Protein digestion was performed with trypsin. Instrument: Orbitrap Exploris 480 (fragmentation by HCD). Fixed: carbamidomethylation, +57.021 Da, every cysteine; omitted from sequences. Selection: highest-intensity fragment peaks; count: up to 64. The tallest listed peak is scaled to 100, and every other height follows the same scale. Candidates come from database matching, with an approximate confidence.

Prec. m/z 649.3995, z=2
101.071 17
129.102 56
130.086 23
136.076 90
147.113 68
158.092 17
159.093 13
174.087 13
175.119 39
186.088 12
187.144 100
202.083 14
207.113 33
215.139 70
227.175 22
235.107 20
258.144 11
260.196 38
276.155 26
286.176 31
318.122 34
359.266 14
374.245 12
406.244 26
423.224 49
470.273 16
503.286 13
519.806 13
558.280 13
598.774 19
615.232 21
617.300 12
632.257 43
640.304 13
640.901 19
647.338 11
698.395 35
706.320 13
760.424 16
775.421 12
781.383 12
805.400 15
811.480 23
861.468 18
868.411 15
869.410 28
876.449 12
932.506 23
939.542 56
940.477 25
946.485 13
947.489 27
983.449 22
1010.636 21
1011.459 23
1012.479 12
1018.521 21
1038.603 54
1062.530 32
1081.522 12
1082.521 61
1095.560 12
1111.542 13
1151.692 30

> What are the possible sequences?
RVTVQNLQVLK
Confidence: 0.95

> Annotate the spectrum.
- y1+, 147.11
- b8+, 939.54
- y1-H2O+, 129.10
- b9+, 1038.60
- y2+, 260.20
- b6+, 698.40
- b10+, 1151.69
- b7++, 406.24
- b7+, 811.48
- y1-NH3+, 130.09
- immonium Q, 101.07
- b8++, 470.27
- y3+, 359.27
- b9++, 519.81

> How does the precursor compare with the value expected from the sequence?
The calculated m/z comes out at 649.4012, for an error of -2.6 ppm.

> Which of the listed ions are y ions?
y1, y2 and y3.